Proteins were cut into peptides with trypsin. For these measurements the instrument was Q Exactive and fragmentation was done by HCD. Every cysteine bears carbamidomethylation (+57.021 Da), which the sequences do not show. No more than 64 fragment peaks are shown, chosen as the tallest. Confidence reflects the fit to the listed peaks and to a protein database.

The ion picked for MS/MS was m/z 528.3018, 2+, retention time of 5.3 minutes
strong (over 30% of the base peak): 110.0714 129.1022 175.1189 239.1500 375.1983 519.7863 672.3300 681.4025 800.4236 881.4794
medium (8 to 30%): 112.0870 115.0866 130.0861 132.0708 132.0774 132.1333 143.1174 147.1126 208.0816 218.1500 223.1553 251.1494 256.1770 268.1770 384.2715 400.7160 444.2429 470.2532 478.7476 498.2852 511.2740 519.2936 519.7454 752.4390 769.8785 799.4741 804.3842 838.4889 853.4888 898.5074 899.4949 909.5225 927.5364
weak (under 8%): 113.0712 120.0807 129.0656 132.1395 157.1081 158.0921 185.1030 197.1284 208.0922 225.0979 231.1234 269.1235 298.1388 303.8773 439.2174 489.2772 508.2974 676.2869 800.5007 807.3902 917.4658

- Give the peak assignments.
  175.1189 is y(1) +R, 375.1983 is y(3) +AE, 672.3300 is y(6) +PAE, 800.4236 is y(7) +K, 400.7160 is y(7)^2, 256.1770 is b(2) +VR, 384.2715 is b(3) +K, 681.4025 is b(6) +PAE, 752.4390 is b(7) +A, 881.4794 is b(8) +E, 157.1081 is y(1)-H2O, 158.0921 is y(1)-NH3, 470.2532 is y(8)-NH3^2, 239.1500 is b(2)-NH3, 853.4888 is a(8), 519.2936 is p-H2O^2, 519.7863 is p-NH3^2, 298.1388 is internal PAE, 112.0870 is imm. R-NH3

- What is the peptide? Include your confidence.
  {"VRKPAEAER": 0.99}

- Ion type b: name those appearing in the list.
  b2, b3, b6, b7 and b8.

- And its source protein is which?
  Flotillin-1 (FLOT1, O75955), residues 283 to 291.